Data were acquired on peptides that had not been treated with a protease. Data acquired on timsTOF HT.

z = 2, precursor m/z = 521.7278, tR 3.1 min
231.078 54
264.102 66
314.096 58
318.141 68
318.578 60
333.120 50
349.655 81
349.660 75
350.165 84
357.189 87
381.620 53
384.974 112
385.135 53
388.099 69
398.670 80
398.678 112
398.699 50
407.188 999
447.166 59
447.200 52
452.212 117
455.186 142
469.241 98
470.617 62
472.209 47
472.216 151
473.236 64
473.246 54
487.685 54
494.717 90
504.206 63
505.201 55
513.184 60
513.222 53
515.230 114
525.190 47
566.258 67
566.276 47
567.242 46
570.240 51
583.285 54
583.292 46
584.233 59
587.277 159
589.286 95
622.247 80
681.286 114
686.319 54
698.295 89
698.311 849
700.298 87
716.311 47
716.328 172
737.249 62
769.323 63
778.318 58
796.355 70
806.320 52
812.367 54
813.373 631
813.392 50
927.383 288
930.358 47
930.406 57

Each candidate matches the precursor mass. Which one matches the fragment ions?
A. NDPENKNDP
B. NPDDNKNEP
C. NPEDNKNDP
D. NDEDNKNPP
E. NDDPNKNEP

Selected: A, NDPENKNDP. Matched b and y ions stand at 9 for A, 2 for B, 6 for C, 3 for D and 3 for E.

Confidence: confident
Peak labels:
473.236  y(4)
587.277  y(5) +N
716.328  y(6) +E
813.373  y(7) +P
407.188  y(7)²⁺
698.311  b(6)
349.660  b(6)²⁺
812.367  b(7) +N
927.383  b(8) +D
796.355  y(7)-NH3
398.678  y(7)-NH3²⁺
681.286  b(6)-NH3
455.186  b(8)-H2O²⁺
513.222  prec-NH3²⁺
357.189  internal-NKN
469.241  internal-PENK
472.216  internal-NKND
583.285  internal-PENKN